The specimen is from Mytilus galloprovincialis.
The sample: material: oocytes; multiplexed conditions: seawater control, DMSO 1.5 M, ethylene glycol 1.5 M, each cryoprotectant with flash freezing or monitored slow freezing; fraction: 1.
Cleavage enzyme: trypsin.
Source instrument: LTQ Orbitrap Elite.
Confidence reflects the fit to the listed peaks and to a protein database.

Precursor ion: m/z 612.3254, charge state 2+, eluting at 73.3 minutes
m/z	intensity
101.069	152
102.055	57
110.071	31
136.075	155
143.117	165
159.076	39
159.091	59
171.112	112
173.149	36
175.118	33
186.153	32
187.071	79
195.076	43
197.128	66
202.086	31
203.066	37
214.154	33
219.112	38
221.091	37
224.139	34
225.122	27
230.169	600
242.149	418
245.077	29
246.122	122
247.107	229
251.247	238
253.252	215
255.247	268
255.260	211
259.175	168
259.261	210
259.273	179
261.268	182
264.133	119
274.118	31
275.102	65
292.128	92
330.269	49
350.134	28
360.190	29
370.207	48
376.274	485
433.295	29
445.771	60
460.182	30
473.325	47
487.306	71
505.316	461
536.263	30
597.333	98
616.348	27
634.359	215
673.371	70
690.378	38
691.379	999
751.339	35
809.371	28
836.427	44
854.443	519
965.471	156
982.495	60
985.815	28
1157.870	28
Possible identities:
1. AGLQYGEEK[+229.1629] [99%]
Modifications: a TMT 6/10/11-plex tag on K9
Chemical formula: C51[13C]4H87N12[15N]O18
Monoisotopic mass: 1222.6397 Da
Mass error: -2.8 ppm
Intensity explained: 61%
Measured neutral mass: 1222.636 Da
Fragment ions:
376.274 y(1)
505.316 y(2)
634.359 y(3)
691.379 y(4)
854.443 y(5)
982.495 y(6)
242.149 b(3)
370.207 b(4)
487.306 y(2)-H2O
616.348 y(3)-H2O
673.371 y(4)-H2O
836.427 y(5)-H2O
965.471 y(6)-NH3
224.139 b(3)-H2O
214.154 a(3)
143.117 internal-GL-CO
159.076 internal-GE-CO
171.112 internal-GL
187.071 internal-GE
221.091 internal-YG
264.133 internal-QY-CO
292.128 internal-QY
350.134 internal-YGE
102.055 Imm-E
136.075 Imm-Y
230.169 intact tag